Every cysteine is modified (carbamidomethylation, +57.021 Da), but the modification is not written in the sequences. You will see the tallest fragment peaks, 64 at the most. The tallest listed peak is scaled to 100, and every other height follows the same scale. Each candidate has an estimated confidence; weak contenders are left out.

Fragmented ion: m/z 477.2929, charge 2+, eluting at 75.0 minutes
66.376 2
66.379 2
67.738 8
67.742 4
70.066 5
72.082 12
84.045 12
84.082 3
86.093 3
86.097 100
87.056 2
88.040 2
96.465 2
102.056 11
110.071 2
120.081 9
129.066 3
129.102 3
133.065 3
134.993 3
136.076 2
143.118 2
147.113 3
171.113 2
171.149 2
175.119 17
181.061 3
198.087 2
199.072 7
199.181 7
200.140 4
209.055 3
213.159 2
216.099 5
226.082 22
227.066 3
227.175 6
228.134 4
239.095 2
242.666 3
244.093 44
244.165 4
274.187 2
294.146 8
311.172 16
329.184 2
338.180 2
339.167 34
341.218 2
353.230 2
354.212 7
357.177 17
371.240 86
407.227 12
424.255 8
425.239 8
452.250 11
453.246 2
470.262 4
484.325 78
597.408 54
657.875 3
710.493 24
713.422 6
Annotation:
70.066  immonium P
72.082  immonium V
84.045  immonium E-H2O
86.097  immonium L/I
87.056  immonium N
102.056  a1
175.119  y1
199.181  internal LL-CO
200.140  internal NL-CO
216.099  a2
226.082  b2-H2O
227.066  b2-NH3
227.175  internal LL
228.134  internal NL
242.666  y4^2+
244.093  b2
274.187  y2
329.184  a3
339.167  b3-H2O
341.218  internal NLL
353.230  y3-H2O
354.212  y3-NH3
357.177  b3
371.240  y3
452.250  b4-H2O
470.262  b4
484.325  y4
597.408  y5
710.493  y6
Rank 1: ENLLLPVR - very high, 99%
Molecular formula: C43H76N12O12
Calculated mass: 952.5706 Da
Precursor error: +0.7 ppm
Explained intensity: 80%
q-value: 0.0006
Taxon: Pristionchus pacificus
Observed mass: 952.571 Da
Residues the ladder does not order: E1-N2

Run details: The study covers Caenorhabditis briggsae and Pristionchus pacificus. Experimental condition: material: whole animals (gravid adults); genotype: wild type; treatment: IgG control (rabbit IgG); time: adult; extract: immunoprecipitation. Protein cleavage by trypsin. Data were collected with HCD fragmentation on Q Exactive Plus.